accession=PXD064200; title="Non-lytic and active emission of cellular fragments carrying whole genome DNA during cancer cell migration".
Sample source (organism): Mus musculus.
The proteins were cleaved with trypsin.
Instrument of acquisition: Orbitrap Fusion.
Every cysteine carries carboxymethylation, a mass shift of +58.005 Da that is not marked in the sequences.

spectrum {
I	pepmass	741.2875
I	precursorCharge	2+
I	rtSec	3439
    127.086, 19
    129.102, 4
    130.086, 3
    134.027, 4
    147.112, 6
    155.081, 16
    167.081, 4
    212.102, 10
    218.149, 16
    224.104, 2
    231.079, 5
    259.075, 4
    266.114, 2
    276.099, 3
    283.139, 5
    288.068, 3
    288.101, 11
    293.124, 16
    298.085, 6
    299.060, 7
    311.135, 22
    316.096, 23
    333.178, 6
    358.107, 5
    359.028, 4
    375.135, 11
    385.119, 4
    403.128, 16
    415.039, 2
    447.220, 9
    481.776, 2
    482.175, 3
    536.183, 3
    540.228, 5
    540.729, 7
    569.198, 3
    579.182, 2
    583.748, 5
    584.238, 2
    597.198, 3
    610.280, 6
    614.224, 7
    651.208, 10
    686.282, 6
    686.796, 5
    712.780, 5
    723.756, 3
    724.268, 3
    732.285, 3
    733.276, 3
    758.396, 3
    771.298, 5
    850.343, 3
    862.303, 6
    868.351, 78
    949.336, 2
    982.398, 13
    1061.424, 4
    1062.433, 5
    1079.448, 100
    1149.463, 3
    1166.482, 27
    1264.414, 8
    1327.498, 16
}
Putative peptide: GPCSPNPCYNDAK, probability 0.99
Molecular formula: C60H88N16O24S2; Theoretical neutral mass: 1480.5599 Da; Error: +0.4 ppm; Explained intensity: 79%; Bond coverage: 12 of 12; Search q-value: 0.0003; From protein: Lactadherin (Mfge8, P21956); Protein positions: 66-78; Taxon: Mus musculus
Peak assignments: 147.112 -> y1 +K, 218.149 -> y2 +A, 333.178 -> y3 +D, 447.220 -> y4 +N, 610.280 -> y5 +Y, 771.298 -> y6 +C, 868.351 -> y7 +P, 982.398 -> y8 +N, 1079.448 -> y9 +P, 540.228 -> y9(2+), 1166.482 -> y10 +S, 583.748 -> y10(2+), 1327.498 -> y11 +C, 712.780 -> y12(2+) +P, 155.081 -> b2 +GP, 316.096 -> b3 +C, 403.128 -> b4 +S, 614.224 -> b6 +PN, 1264.414 -> b11, 129.102 -> y1-H2O, 130.086 -> y1-NH3, 850.343 -> y7-H2O, 1061.424 -> y9-H2O, 1062.433 -> y9-NH3, 1149.463 -> y10-NH3, 298.085 -> b3-H2O, 385.119 -> b4-H2O, 482.175 -> b5-H2O, 597.198 -> b6-NH3, 127.086 -> a2, 288.101 -> a3, 375.135 -> a4, 732.285 -> precursor-H2O(2+), 212.102 -> int(PN), 231.079 -> int(PC-CO), 259.075 -> int(PC), 536.183 -> int(NPCY), 651.208 -> int(PCYND)